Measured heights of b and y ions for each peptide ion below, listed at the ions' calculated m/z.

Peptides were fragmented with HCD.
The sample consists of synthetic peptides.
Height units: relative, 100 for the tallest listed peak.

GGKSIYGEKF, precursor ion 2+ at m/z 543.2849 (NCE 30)
166.0863 35 y1
243.1452 33 b3
294.1812 61 y2
330.1772 42 b4
443.2613 31 b5
480.2453 41 y4
486.2635 25 y8(2+)
606.3246 32 b6
643.3086 70 y5
663.3461 15 b7
756.3926 35 y6
792.3887 70 b8
843.4247 100 y7
920.4836 15 b9

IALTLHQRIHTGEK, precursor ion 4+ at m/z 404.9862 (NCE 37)
147.1128 68 y1
185.1284 75 b2
276.1554 10 y2
333.1768 51 y3
369.2002 20 y9(3+)
406.8949 8 y10(3+)
420.7379 3 y7(2+)
434.2245 70 y4
440.5775 4 y11(3+)
484.7672 19 y8(2+)
553.2967 100 y9(2+)
571.2834 21 y5
609.8387 30 y10(2+)
660.3625 55 y11(2+)
684.3675 7 y6
716.9046 3 y12(2+)
840.4686 31 y7
968.5272 40 y8
1105.5861 21 y9

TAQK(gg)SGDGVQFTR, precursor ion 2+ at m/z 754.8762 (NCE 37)
173.0921 10 b2
175.1190 13 y1
276.1666 9 y2
301.1506 6 b3
423.2350 15 y3
440.2196 2 y8(2+)
543.2885 2 b4
551.2936 17 y4
604.8046 1 y10(2+)
630.3206 1 b5
650.3621 4 y5
707.3835 65 y6
822.4105 12 y7
879.4319 43 y8
966.4639 100 y9
1208.6018 26 y10
1336.6604 3 y11

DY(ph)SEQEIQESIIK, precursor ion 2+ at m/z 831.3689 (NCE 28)
147.1128 31 y1
260.1969 20 y2
359.0639 100 b2
373.2809 8 y3
446.0959 33 b3
460.3130 20 y4
575.1385 11 b4
589.3555 25 y5
703.1971 8 b5
717.4141 51 y6
830.4982 62 y7
832.2397 30 b6
945.3237 8 b7
959.5408 42 y8
1087.5994 47 y9
1216.6420 8 y10
1303.6740 46 y11

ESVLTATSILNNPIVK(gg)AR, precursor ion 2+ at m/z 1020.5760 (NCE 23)
175.1190 28 y1
246.1561 30 y2
316.1503 11 b3
488.2939 35 y3
587.3624 15 y4
702.3668 11 b7
797.4992 55 y6
806.4625 27 y14(2+)
863.0045 17 y15(2+)
902.4829 24 b9
911.5421 43 y7
912.5387 12 y16(2+)
1015.5670 23 b10
1025.5851 91 y8
1129.6100 19 b11
1138.6691 100 y9
1243.6528 25 b12
1251.7532 27 y10
1338.7852 43 y11
1439.8329 36 y12
1510.8700 22 y13
1552.8582 19 b15
1611.9177 13 y14

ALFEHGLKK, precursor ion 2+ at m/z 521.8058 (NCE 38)
147.1128 54 y1
185.1284 63 b2
275.2078 32 y2
291.6897 17 y5(2+)
332.1969 11 b3
356.2110 5 y6(2+)
388.2918 12 y3
429.7452 41 y7(2+)
445.3133 68 y4
461.2395 3 b4
486.2873 18 y8(2+)
582.3722 91 y5
598.2984 8 b5
655.3198 27 b6
711.4148 46 y6
768.4039 7 b7
858.4832 100 y7
896.4988 3 b8
971.5673 5 y8

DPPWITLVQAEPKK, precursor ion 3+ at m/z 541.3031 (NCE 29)
147.1128 8 y1
186.6339 1 y3(2+)
213.0870 35 b2
286.6738 1 y5(2+)
310.1397 7 b3
350.7030 5 y6(2+)
372.2605 37 y3
400.2372 10 y7(2+)
496.2191 4 b4
501.3031 9 y4
507.3031 5 y9(2+)
563.8452 9 y10(2+)
572.3402 33 y5
609.3031 5 b5
656.8848 13 y11(2+)
700.3988 42 y6
705.4112 100 y12(2+)
710.3508 6 b6
799.4672 27 y7
823.4349 16 b7
912.5513 12 y8
922.5033 6 b8
1013.5990 30 y9
1126.6830 25 y10
1312.7623 5 y11

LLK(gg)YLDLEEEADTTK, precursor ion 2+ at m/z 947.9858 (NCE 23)
227.1754 4 b2
248.1605 5 y2
349.2082 8 y3
464.2351 6 y4
469.3133 71 b3
535.2722 7 y5
632.3766 29 b4
664.3148 9 y6
745.4607 28 b5
793.3574 16 y7
834.9018 100 y13(2+)
860.4876 14 b6
891.4438 31 y14(2+)
922.4000 26 y8
973.5717 12 b7
1035.4840 22 y9
1102.6143 8 b8
1150.5110 43 y10
1231.6569 4 b9
1263.5951 44 y11
1360.6995 4 b10
1426.6584 66 y12
1546.7635 5 b12
1668.7963 5 y13

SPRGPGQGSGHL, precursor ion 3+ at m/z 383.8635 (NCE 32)
132.1019 8 y1
171.1002 4 b3(2+)
185.0921 4 b2
199.6110 8 b4(2+)
207.1108 7 y4(2+)
235.6215 2 y5(2+)
248.1373 11 b5(2+)
269.1608 51 y2
276.6481 7 b6(2+)
326.1823 33 y3
340.6774 5 b7(2+)
341.1932 13 b3
376.6879 2 y8(2+)
398.2146 69 b4
413.2143 28 y4
470.2358 100 y5
483.2492 10 y10(2+)
495.2674 2 b5
531.7756 17 y11(2+)
552.2889 83 b6
598.2944 2 y6
655.3158 13 y7
680.3475 12 b7
737.3689 3 b8
809.3900 2 y9
881.4224 4 b10

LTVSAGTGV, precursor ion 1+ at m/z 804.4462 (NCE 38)
175.1077 33 y2
215.1390 100 b2
276.1554 41 y3
314.2074 14 b3
333.1768 25 y4
401.2395 22 b4
404.2140 22 y5
491.2460 35 y6
529.2980 10 b6
630.3457 8 b7

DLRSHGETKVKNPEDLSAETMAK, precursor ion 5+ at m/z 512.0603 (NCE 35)
147.1128 65 y1
218.1499 66 y2
229.1183 17 b2
305.1588 14 b5(2+)
333.6695 15 b6(2+)
349.1904 28 y3
385.2194 6 b3
398.1908 25 b7(2+)
417.8983 7 b11(3+)
448.7147 15 b8(2+)
450.2381 100 y4
455.9126 9 b12(3+)
472.2514 6 b4
488.2635 11 b13(3+)
512.7621 35 b9(2+)
531.2778 54 b14(3+)
562.2964 22 b10(2+)
569.6201 98 b15(3+)
579.2807 72 y5
607.3148 11 b16(3+)
609.3104 35 b5
630.9874 12 y17(3+)
636.3254 9 b17(3+)
650.3178 60 y6
666.3318 12 b6
683.3653 19 b12(2+)
737.3498 34 y7
795.3744 17 b7
796.4130 19 b14(2+)
853.9265 9 b15(2+)
896.4221 9 b8